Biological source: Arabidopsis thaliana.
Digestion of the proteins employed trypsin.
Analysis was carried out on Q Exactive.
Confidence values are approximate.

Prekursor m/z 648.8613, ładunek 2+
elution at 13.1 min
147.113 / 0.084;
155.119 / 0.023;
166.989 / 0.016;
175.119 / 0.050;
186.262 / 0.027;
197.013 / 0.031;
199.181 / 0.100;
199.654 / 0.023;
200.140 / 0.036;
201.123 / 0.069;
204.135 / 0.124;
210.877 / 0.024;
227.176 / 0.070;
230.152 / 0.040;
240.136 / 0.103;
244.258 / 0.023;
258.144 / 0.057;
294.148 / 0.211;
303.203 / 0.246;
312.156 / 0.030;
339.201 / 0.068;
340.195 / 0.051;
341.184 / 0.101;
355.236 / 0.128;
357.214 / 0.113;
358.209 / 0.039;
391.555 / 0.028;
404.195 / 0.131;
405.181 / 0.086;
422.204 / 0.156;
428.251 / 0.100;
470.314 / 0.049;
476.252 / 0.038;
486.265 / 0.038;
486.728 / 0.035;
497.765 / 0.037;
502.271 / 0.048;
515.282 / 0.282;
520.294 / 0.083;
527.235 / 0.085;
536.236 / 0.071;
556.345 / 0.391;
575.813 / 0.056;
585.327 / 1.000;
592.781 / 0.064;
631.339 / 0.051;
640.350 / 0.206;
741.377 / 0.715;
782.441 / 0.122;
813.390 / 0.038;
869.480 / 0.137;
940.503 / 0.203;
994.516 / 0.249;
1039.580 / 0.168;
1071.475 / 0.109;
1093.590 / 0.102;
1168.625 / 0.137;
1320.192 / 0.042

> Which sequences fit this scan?
* KEVAKPEPDVGK, confident, 99%

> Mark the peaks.
741.377 -> y7, 556.345 -> b5, 515.282 -> y5, 994.516 -> b9, 303.203 -> y3, 640.350 -> precursor-17^2, 940.503 -> y9, 1039.580 -> y10, 1168.625 -> y11, 869.480 -> y8, 204.135 -> y2, 782.441 -> b7, 357.214 -> b3, 240.136 -> b2-18, 1093.590 -> b10, 428.251 -> b4, 147.113 -> y1, 520.294 -> y10^2, 339.201 -> b3-18, 258.144 -> b2, 575.813 -> b11^2, 230.152 -> a2, 497.765 -> b9^2, 200.140 -> int AK, 312.156 -> int PDV

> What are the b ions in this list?
b2, b3, b4, b5, b7, b9, b10 and b11.

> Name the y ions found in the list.
y1, y2, y3, y5, y7, y8, y9, y10 and y11.

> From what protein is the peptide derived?
Putative rRNA methyltransferase (AT9943_LOCUS16665, A0A7G2F2G4), residues 349 to 360 (shared; other genes: 6).

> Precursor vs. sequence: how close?
Calculated m/z: 648.8615; error: -0.4 ppm.